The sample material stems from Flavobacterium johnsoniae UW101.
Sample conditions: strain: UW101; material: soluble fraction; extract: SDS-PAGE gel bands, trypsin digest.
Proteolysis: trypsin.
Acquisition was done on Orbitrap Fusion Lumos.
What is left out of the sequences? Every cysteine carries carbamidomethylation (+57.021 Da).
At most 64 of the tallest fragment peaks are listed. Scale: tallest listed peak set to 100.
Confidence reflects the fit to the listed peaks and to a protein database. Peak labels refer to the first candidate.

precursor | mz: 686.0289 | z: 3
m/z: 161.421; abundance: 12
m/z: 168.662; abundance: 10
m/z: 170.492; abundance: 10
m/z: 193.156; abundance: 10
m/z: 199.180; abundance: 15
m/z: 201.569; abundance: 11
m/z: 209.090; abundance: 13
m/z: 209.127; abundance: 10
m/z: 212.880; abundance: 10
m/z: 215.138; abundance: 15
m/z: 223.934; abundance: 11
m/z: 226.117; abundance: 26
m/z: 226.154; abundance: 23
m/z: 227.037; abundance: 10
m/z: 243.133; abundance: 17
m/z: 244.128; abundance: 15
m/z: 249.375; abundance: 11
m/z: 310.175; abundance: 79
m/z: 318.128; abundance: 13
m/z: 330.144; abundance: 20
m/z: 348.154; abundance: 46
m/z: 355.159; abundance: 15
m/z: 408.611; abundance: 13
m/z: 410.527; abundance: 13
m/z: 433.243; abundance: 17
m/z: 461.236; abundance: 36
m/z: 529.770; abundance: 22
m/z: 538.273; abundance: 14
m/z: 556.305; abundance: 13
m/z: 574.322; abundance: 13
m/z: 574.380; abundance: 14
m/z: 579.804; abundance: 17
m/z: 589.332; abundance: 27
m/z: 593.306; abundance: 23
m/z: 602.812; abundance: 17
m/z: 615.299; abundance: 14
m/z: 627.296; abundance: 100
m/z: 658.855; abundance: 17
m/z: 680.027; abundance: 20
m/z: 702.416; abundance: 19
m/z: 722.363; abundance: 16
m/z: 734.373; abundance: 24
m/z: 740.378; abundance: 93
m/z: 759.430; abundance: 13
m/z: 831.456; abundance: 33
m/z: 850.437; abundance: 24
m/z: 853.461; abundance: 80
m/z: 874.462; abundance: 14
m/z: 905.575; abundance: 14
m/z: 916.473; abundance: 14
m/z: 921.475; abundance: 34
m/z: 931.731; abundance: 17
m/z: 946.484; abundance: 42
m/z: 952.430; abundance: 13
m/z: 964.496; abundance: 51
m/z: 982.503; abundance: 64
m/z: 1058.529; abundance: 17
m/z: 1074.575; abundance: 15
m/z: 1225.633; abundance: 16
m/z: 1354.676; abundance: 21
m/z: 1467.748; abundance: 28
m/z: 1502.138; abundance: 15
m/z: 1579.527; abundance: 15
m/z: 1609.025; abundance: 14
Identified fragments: y5 at 627.296, y6 at 740.378, y7 at 853.461, y2 at 310.175, y8 at 982.503, y16^2 at 964.496, int PSY at 348.154, b8 at 946.484, int PSYI at 461.236, b7 at 831.456, y12 at 1467.748, b5 at 589.332, y12^2 at 734.373, b10-H2O^2 at 593.306, b2 at 226.154, y11 at 1354.676, int PSY-H2O at 330.144, precursor-H2O^3 at 680.027, b6 at 702.416, b11^2 at 658.855, int LE at 243.133, y10 at 1225.633, y6-H2O at 722.363, int LE-CO at 215.138, int DK at 244.128, b9 at 1074.575, int STE at 318.128, int PSYIL at 574.322, b2-NH3 at 209.127
Leading candidate: KPSYILEDKEILSTEYK, 99%
Mods: none
Molecular formula: C94H150N20O31
Share of listed intensity explained: 65%
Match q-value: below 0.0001
Source protein: Putative beta-lactamase-inhibitor-like PepSY-like domain-containing protein (Fjoh_0107, A5FNS8)
Organism: Flavobacterium johnsoniae
Stretches of unproven order: S3-I5, S13-E15, Y16-K17